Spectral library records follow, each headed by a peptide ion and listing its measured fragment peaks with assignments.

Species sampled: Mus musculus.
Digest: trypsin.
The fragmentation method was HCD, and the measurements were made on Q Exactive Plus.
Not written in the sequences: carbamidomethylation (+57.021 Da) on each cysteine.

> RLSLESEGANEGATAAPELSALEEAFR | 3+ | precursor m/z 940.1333
199.11|47 = int PE-CO
212.10|33
227.10|112 = int PE
244.09|38 = int NE
301.11|27 = int NEG
322.19|18 = y2
323.13|20
340.19|50 = int PEL
341.14|21
393.22|43 = y3
455.19|17
470.31|29 = b4
498.26|18 = int PELSA
522.27|54 = y4
529.27|25 = b10 2+
584.78|22 = b11-H2O 2+
593.79|124 = b11 2+
599.35|92 = b5
604.78|20
613.29|39 = b12-H2O 2+
613.79|48 = b12-NH3 2+
622.30|81 = b12 2+
631.32|108 = y11 2+
649.31|21 = b13-NH3 2+
651.31|65 = y5
657.82|29 = b13 2+
686.39|32 = b6
690.33|24
690.82|60
699.34|102 = b14-H2O 2+
708.34|44 = b14 2+
720.86|43
726.34|18
734.85|33 = b15-H2O 2+
743.86|18 = b15 2+
764.39|85 = y6
770.87|19 = b16-NH3 2+
779.37|21 = b16 2+
815.42|77 = b7
835.43|90 = y7
872.44|44 = b8
915.49|17 = a9
922.46|203 = y8
925.47|27 = b9-H2O
943.48|151 = b9
1035.54|144 = y9
1057.52|94 = b10
1146.58|17 = y10-H2O
1158.57|18 = a11
1164.59|56 = y10
1186.57|96 = b11
1243.60|76
1261.64|999 = y11
1286.63|28 = a13
1314.63|83 = b13
1332.68|203 = y12
1403.71|82 = y13
1415.68|28 = b14
1458.71|28 = a15
1486.71|54 = b15
1504.76|51 = y14
1529.75|75 = a16
1540.73|18 = b16-NH3
1557.75|182 = b16
Est. probability: 99%

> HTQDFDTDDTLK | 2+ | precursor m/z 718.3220
101.07|99 = imm(Q)
102.05|99
110.07|734 = imm(H)
120.08|100 = imm(F)
127.09|999
129.10|487 = y1-H2O
130.09|278 = y1-NH3
136.08|537
143.12|146
147.11|516 = y1
173.13|113
175.12|355
196.11|133
201.12|132
214.12|385
216.10|84
226.12|162
226.15|219
229.12|144
239.11|255 = b2
242.11|301
244.16|234
249.10|108
249.16|368
254.15|294
258.14|168
260.20|292 = y2
262.15|82
267.11|237
277.15|138
327.13|89
344.14|135
357.25|96
358.25|108
359.25|114
367.23|96
372.19|134
373.21|192
375.22|108
380.19|237
446.28|79
459.17|297
476.27|91 = y4
490.25|96
596.81|118
662.35|694
692.34|84 = y6
699.42|80
700.34|120
701.33|92
704.41|127
709.31|262 = p-H2O 2+
793.38|81
794.41|104
794.75|92
807.39|77 = y7
825.41|173
942.46|349
954.43|94 = y8
1069.46|76 = y9
1191.60|81
1192.62|346
1194.61|106
1298.56|82 = y11
Est. probability: 99%

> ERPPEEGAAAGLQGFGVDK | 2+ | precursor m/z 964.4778
136.08|151
147.11|369 = y1
155.08|114
173.13|180
175.12|261
200.14|254
226.12|293
228.13|168
242.15|116 = int LQ
244.13|138 = y2-H2O
262.14|727 = y2
269.12|671 = b2-NH3
286.15|589 = b2
309.15|114
361.20|141 = y3
418.23|614 = y4
533.25|213 = b11 2+
565.30|242 = y5
609.30|195 = b5
622.32|752 = y6
636.81|130
682.33|229 = b14 2+
705.34|135
733.35|196 = y7-NH3
738.34|222 = b6
747.34|131
750.38|150 = y7
791.38|142
791.88|168
821.91|263 = y17 2+
823.40|127
866.40|153 = b8
876.39|129
899.96|187 = y18 2+
900.46|241 = y18 2+ iso1
920.48|296 = y9
937.44|284 = b9
946.46|999
955.47|817 = p-H2O 2+
969.37|436
991.52|159 = y10
1008.48|265 = b10
1009.47|132
1047.50|212
1065.49|390 = b11
1150.58|293 = a12
1178.58|496 = b12
1272.62|419
1278.65|212 = a13
1306.64|614 = b13
1363.66|298 = b14
1382.66|159
1482.74|218
1483.73|195
1510.73|236 = b15
1511.72|288 = b15 iso1
1567.75|227 = b16
1638.83|212
1642.82|393
1643.80|342
1644.78|146
1666.83|177
1667.81|231
1781.85|278 = b18
Est. probability: 99%

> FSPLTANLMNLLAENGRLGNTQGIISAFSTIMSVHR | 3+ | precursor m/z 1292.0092
294.18|347 = int PLT-H2O
312.19|307 = int PLT
314.15|174 = b3-H2O
365.22|93
381.21|92
383.23|127 = int PLTA
452.25|112
480.24|139
497.27|177 = int PLTAN
528.28|90 = b5-H2O
546.29|89 = b5
593.33|109
599.32|169 = b6-H2O
610.35|180 = int PLTANL
617.32|116 = b6
629.31|160 = y5
658.38|92
714.34|107 = b7-NH3
741.38|96
742.40|117 = y6
827.43|110 = b8-NH3
843.44|120 = y7
844.45|175 = b8
930.48|241 = y8
968.52|115
1077.54|272 = y9
1123.09|122 = y21 2+
1123.59|187 = y21 2+ iso1
1148.58|235 = y10
1180.12|361 = y22 2+
1202.62|166 = b11
1208.30|160
1213.98|91 = y34 3+
1214.31|239 = y34 3+ iso1
1235.62|642 = y11
1244.64|385 = y23 2+
1262.69|117
1263.69|185
1271.65|129 = y24-NH3 2+
1272.13|124
1280.16|820 = y24 2+
1328.18|99 = y25-NH3 2+
1336.70|710 = y25 2+
1348.69|477 = y12
1393.24|374 = y26 2+
1441.75|183 = y27-NH3 2+
1450.26|710 = y27 2+
1507.26|173 = b29-H2O 2+
1508.25|154
1515.78|999 = b14
1518.80|248 = y14
1521.76|96
1564.82|98
1572.32|341 = y29 2+
1620.82|142 = y30-NH3 2+
1629.34|634 = y30 2+
1656.34|101 = y31-NH3 2+
1664.86|575 = y31 2+
1706.87|178 = y32-NH3 2+
1715.38|494 = y32 2+
1771.90|92
1772.48|135
1772.92|142 = b34-H2O 2+
1820.94|256
Est. probability: 99%

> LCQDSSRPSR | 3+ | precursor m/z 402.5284
84.05|75 = imm(Q-NH3)
84.08|133
86.10|811 = imm(L/I)
97.47|21
101.07|48 = imm(Q)
102.06|24
110.07|23
112.09|60 = imm(R-NH3)
113.07|23
119.05|18
129.10|170
130.09|41
131.12|223
133.04|78 = imm(C(cam))
136.08|225
147.11|70
157.10|17
157.13|63
158.09|19 = y1-NH3
166.05|18
175.12|359 = y1
178.07|70
181.06|17
185.08|24
198.09|20
218.15|20
225.04|20
226.12|24
239.09|22
246.13|24 = a2
257.10|42
262.15|17 = y2
274.12|64 = b2
281.93|20
286.15|22
288.20|47
289.10|19 = int CQ
301.67|21 = y5 2+
314.05|20
334.05|23
345.19|403 = y6 2+
354.06|251
359.20|186 = y3
360.02|47
382.06|25
385.22|55
449.22|74
449.71|21
457.73|94 = y8-H2O 2+
458.22|172 = y8-NH3 2+
466.73|514 = y8 2+
467.73|53
478.22|23
501.24|40
529.23|39
529.72|17
537.74|64 = y9-H2O 2+
538.24|114 = y9-NH3 2+
546.66|19
546.75|999 = y9 2+
575.27|47
585.31|25 = y5-NH3
672.34|24 = y6-NH3
787.36|70
Est. probability: 99%

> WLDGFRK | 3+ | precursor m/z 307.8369
70.07|999
72.08|102
74.06|27 = y1 2+
84.04|36
84.08|110 = imm(K-NH3)
86.10|726 = imm(L/I)
97.47|25
110.07|218
112.09|29 = imm(R-NH3)
115.09|124
116.07|24
120.08|95 = imm(F)
129.10|48 = y1-H2O
130.07|29
130.09|51 = y1-NH3
132.08|59
136.08|36
144.08|25
147.11|55 = y1
157.13|30
158.09|46
159.09|84 = imm(W)
166.06|32
170.06|212
175.12|309
185.16|70
197.13|41
198.12|48
199.18|47
201.12|25
223.15|32
225.10|28
226.12|85
234.12|25
238.65|38
247.66|85
251.15|70
254.16|66 = y4 2+
259.14|43
262.67|24
271.18|43
276.17|49
280.11|29
288.20|247
299.17|83
322.19|35
360.73|46
369.73|43
379.21|35
387.27|53
389.25|284
391.21|37
401.29|174
409.22|27
458.26|23
499.30|45
500.28|135
500.35|68
504.29|23
507.30|62 = y4
514.37|26
517.31|399
601.40|102
622.33|49 = y5
Est. probability: 90%